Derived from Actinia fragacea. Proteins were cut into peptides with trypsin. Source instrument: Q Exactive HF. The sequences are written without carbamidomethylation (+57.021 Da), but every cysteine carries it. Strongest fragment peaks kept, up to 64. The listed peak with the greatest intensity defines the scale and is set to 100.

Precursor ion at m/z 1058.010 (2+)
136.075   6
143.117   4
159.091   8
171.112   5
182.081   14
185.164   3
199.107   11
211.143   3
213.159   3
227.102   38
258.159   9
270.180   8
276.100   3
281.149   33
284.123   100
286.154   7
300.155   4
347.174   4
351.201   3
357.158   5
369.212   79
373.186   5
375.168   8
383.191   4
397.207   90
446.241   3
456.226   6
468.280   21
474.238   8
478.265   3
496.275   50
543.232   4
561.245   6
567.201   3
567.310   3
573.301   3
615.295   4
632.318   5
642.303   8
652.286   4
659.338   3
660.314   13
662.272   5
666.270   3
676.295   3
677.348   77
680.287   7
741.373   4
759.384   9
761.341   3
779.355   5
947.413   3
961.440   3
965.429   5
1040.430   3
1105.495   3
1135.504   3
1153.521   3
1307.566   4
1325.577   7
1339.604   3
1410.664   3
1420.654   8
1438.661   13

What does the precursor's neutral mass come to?
Applying (m/z − 1.00728) × 2 yields 2114.005 Da.

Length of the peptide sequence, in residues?
20 residues long.

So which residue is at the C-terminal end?
That is tyrosine (Y).

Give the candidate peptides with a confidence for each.
WVSMGVVSDGSYGIPEGIVY [99%]

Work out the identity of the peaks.
int. PEG	284.123
int. GIPE	397.207
y6	677.348
int. PEGIV	496.275
y2	281.149
y1	182.081
b14	1438.661
b6	660.314
b7	759.384
a2	258.159
b6-H2O	642.303
int. GIV	270.180
int. VSMG	375.168
Imm-W	159.091
b14-H2O	1420.654
b2	286.154
b13	1325.577
Imm-Y	136.075
b5	561.245
a6	632.318
b3	373.186
b13-H2O	1307.566
int. EGI	300.155
b7-H2O	741.373
b5-H2O	543.232
int. SMG	276.100
b9	961.440
y6-H2O	659.338
b11	1105.495
a14	1410.664

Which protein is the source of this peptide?
Malate dehydrogenase (LOC116288374, A0A6P8HEL0, Actinia tenebrosa), residues 266 to 285.

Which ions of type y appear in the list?
y1, y2 and y6.

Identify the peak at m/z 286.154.
The ion at m/z 286.154 is b2, corresponding to the first 2 residues (WV), charge 1+.

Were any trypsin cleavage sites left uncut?
No missed cleavages.